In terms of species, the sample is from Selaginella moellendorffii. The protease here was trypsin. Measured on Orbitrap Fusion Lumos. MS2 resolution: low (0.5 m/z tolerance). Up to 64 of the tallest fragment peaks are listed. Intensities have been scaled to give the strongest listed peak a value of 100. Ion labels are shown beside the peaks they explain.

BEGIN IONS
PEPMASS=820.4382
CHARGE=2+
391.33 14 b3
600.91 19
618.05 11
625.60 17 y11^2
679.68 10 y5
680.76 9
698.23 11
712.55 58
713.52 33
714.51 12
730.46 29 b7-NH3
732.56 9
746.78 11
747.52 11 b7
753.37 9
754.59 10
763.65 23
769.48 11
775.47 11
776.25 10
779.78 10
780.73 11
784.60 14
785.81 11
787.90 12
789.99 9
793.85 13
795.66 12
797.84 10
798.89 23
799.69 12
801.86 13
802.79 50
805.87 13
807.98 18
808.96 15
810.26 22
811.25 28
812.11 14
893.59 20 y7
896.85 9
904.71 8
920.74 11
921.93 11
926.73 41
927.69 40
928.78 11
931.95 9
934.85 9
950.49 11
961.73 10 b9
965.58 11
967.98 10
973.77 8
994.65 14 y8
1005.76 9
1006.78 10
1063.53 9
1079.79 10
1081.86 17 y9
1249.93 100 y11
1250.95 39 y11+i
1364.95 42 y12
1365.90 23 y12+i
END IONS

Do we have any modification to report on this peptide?
No.

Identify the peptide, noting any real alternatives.
FKDPASTTLYILDR (almost certain, 99%)